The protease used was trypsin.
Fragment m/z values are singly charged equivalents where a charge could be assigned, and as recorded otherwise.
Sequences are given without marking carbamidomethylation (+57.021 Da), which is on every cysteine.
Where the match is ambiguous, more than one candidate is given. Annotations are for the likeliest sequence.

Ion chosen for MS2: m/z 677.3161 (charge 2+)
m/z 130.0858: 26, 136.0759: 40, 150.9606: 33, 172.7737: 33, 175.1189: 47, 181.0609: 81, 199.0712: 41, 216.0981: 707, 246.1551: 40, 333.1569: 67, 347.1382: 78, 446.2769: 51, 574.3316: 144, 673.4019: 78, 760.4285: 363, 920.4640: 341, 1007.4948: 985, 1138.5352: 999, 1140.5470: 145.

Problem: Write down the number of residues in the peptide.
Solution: Peptide length = 12 residues.

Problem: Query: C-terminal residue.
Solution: Arginine, i.e. R.

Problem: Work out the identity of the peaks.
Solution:
  175.1189 y1+
  246.1551 y2+
  446.2769 y4+
  574.3316 y5+
  673.4019 y6+
  760.4285 y7+
  920.4640 y8+
  1007.4948 y9+
  1138.5352 y10+
  216.0981 b2+
  347.1382 b3+
  199.0712 b2-NH3+

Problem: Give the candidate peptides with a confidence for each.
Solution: SQMSCSVQTVAR [very strong]